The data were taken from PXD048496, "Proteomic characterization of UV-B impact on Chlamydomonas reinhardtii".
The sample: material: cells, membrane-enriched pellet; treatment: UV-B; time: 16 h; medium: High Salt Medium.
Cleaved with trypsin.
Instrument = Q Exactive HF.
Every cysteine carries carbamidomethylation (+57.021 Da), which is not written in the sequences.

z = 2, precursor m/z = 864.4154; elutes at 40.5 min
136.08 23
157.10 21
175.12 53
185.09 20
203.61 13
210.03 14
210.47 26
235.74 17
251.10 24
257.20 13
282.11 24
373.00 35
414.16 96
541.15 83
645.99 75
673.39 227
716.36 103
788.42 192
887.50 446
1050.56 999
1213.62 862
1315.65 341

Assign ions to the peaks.
m/z 175.12: y1 +R
m/z 673.39: y6
m/z 788.42: y7 +D
m/z 887.50: y8 +V
m/z 1050.56: y9 +Y
m/z 1213.62: y10 +Y
m/z 185.09: b2 +SP
m/z 414.16: b4 +ND
m/z 282.11: b3-NH3
m/z 157.10: a2
m/z 136.08: imm(Y)

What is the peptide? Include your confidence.
SPNDTYYVDANTVLR (99%)

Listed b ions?
b2 and b4.